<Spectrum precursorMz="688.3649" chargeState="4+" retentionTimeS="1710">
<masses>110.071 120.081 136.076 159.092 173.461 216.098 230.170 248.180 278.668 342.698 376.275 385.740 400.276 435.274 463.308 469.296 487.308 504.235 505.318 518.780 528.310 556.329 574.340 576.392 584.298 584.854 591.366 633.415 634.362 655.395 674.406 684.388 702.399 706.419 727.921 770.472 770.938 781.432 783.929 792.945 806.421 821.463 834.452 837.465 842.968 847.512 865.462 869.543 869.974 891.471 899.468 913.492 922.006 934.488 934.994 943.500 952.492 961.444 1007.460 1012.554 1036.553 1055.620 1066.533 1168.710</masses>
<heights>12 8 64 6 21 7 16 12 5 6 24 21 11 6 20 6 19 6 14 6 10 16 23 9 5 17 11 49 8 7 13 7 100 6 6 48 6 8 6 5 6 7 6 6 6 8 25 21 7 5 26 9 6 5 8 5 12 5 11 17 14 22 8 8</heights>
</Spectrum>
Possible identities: {"[TMT6plex]-GISSQYSNTEER[Deamidated]LWVHGLSK[TMT6plex]": 0.90}
Modified residues: a TMT 6/10/11-plex tag on the N-terminus, citrullination on R12 and a TMT 6/10/11-plex tag on K20; Chemical formula: C116[13C]8H194N30[15N]2O38; Calculated mass: 2749.4441 Da; Error: -4.9 ppm; Intensity explained: 72%; Cleavages seen: 16 of 19; Observed mass: 2749.430 Da; Stretches of unproven order: G1-I2, T9-E10, E11-R12
Labelled peaks: 110.071 -> Imm-H; 136.076 -> Imm-Y; 159.092 -> Imm-W; 216.098 -> int SQ; 230.170 -> tag ion; 376.275 -> y1; 385.740 -> y5++; 400.276 -> b2; 435.274 -> y6++; 463.308 -> y2; 469.296 -> b3-H2O; 487.308 -> b3; 528.310 -> y7++; 556.329 -> b4-H2O; 574.340 -> b4; 576.392 -> y3; 584.854 -> y8++; 633.415 -> y4; 674.406 -> a5; 684.388 -> b5-H2O; 702.399 -> b5; 727.921 -> y10++; 770.472 -> y5; 783.929 -> y11-NH3++; 834.452 -> y12-NH3++; 837.465 -> a6; 842.968 -> y12++; 865.462 -> b6; 869.543 -> y6; 891.471 -> y13-NH3++; 934.488 -> b7-H2O; 934.994 -> y14-NH3++; 943.500 -> y14++; 952.492 -> b7; 1055.620 -> y7; 1066.533 -> b8; 1168.710 -> y8

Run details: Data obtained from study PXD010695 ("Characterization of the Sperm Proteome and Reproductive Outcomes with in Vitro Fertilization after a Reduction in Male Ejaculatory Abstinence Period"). The sample material stems from Homo sapiens. Conditions of this sample: material: sperm from semen; clinical group: normal. The protein sample was treated with trypsin for digestion. Fragmentation was carried out by HCD, with Orbitrap Fusion as the instrument.